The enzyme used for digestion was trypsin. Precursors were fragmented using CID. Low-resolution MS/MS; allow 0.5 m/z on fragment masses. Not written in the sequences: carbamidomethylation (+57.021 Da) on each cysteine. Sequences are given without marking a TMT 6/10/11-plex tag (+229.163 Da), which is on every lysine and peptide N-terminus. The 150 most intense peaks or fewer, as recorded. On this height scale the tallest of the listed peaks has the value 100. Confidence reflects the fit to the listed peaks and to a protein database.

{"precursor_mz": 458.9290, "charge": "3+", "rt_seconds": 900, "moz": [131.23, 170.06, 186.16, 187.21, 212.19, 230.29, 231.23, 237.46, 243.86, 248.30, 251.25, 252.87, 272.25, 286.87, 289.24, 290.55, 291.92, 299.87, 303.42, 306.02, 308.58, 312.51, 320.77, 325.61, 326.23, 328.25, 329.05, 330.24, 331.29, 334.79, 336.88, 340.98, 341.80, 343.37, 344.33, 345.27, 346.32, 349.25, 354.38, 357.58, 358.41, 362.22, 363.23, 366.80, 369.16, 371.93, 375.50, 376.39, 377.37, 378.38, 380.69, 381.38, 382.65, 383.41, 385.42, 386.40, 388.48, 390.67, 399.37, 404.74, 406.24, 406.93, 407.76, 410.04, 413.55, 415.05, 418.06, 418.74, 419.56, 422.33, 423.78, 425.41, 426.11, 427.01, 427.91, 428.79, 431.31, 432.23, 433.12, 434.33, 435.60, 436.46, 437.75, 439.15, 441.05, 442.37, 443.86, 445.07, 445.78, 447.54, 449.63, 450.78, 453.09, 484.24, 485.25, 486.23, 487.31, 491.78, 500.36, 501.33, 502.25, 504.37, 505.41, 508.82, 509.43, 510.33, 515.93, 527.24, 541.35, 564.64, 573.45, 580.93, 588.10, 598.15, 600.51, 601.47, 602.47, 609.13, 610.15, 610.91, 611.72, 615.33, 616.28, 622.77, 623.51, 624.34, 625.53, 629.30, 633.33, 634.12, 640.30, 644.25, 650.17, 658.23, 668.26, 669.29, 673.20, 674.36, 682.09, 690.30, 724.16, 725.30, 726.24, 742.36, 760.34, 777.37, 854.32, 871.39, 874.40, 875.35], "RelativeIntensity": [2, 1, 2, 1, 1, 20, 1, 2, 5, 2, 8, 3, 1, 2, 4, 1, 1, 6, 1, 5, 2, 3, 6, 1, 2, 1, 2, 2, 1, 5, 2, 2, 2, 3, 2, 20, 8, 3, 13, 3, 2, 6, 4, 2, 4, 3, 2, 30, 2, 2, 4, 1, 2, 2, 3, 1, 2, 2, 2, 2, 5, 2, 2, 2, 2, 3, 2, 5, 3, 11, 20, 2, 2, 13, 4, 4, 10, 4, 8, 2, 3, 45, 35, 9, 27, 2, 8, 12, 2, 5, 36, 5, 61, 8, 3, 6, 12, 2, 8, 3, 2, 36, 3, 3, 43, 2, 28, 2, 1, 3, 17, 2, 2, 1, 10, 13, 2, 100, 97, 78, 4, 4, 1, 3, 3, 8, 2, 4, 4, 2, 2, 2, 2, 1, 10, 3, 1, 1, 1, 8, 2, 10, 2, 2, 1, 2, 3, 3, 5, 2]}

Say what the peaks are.
345.27 b1
376.39 y1
377.37 y1 isotope
436.46 b6++
437.75 y6++
453.09 parent-H2O+++
484.24 b2-NH3
485.25 b2-NH3 isotope
487.31 y2-NH3
504.37 y2
505.41 y2 isotope
515.93 y7++
690.30 y4

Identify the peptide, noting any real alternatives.
1. DRPSGEQK [near certain, 99%]

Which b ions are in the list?
b1 and b6.

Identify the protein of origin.
Nipped-B-like protein (Nipbl, Q6KCD5), residues 877 to 884.

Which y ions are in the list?
y1, y2, y4, y6 and y7.

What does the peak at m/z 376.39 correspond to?
Peak m/z 376.39 -> y1: the last residue (K), charge 1+.